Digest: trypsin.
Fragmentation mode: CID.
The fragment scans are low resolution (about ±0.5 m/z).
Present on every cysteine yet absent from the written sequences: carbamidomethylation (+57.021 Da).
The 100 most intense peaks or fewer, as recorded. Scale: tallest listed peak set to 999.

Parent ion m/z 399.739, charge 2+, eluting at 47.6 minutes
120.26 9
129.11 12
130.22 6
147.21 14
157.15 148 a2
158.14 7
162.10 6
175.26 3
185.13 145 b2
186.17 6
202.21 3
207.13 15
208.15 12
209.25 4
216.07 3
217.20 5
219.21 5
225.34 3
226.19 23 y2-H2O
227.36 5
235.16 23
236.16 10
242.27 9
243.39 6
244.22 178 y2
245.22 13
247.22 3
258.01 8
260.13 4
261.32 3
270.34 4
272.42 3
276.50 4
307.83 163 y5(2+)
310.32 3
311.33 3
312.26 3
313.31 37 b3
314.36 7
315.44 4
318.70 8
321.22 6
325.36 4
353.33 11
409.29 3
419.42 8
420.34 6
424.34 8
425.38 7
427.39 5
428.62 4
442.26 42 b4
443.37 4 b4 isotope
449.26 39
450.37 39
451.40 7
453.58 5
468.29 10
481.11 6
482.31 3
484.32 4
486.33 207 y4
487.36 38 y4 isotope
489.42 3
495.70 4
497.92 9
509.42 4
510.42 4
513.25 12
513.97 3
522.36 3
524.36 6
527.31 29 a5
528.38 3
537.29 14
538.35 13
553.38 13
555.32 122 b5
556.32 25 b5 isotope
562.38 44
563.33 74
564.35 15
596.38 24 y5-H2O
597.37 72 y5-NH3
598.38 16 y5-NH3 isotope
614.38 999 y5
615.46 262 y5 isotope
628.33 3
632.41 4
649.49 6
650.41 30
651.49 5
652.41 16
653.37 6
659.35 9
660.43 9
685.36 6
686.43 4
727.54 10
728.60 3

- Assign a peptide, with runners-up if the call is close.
  ALQEIPK (99%)

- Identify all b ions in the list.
  b2, b3, b4 and b5.